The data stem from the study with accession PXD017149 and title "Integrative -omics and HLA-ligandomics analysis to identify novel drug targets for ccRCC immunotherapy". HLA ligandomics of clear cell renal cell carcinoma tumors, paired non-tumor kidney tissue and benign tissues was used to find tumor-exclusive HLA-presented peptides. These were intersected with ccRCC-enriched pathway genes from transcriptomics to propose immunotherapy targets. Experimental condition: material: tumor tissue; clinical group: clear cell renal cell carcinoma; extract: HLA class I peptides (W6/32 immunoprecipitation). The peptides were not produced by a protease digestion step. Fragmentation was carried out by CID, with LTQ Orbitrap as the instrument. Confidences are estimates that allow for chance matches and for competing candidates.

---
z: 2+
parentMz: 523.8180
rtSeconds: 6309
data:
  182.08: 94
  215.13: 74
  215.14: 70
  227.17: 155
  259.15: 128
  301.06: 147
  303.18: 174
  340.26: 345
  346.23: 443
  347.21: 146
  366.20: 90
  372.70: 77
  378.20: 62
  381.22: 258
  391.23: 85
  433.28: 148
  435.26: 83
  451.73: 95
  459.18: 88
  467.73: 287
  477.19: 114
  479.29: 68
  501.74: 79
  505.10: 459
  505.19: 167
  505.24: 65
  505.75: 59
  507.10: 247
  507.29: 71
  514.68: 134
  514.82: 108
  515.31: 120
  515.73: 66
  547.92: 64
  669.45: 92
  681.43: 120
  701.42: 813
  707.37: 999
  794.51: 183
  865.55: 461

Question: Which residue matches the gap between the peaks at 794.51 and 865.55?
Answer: Difference 71.04, in line with alanine (A) (residue mass 71.04).

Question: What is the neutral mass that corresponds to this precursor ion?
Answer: 1045.621 Da; that is (m/z − 1.00728) times 2.

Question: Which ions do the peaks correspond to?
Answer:
182.08  y1 +Y
366.20  y3 +LA
707.37  y6 +PPF
227.17  b2 +II
340.26  b3 +I
681.43  b6 +PPF
794.51  b7 +L
865.55  b8 +A

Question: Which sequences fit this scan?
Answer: IIIPPFLAY
Chance of being right: 99%

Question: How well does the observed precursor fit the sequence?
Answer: Theoretical m/z 523.8179; mass error +0.2 ppm.